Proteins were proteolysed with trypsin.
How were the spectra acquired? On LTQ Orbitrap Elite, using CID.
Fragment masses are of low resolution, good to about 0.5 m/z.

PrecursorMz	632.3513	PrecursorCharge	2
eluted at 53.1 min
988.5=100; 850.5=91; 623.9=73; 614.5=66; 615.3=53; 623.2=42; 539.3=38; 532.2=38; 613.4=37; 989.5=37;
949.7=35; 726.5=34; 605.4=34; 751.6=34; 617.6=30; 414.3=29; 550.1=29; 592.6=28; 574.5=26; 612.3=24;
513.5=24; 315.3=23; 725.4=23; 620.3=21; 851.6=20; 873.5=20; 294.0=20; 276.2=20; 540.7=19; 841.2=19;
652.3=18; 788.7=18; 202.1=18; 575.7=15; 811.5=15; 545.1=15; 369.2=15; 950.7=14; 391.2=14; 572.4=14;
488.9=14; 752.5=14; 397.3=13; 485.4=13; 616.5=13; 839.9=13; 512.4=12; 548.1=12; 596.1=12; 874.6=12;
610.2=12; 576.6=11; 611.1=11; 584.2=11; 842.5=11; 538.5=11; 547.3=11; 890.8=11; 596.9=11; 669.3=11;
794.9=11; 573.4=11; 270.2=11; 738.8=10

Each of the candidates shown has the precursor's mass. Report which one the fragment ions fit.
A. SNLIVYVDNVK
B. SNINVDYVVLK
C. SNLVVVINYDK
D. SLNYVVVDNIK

Answer: C

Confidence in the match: 0.99
Labelled peaks:
b2 202.1
b3 315.3
b4-NH3 397.3
b4 414.3
b5 513.5
y9^2 532.2
y4 539.3
b6 612.3
p-H2O^2 623.2
y5 652.3
b7 725.4
y6 751.6
y6 M+1 752.5
y7 850.5
y7 M+1 851.6
y8 949.7
y8 M+1 950.7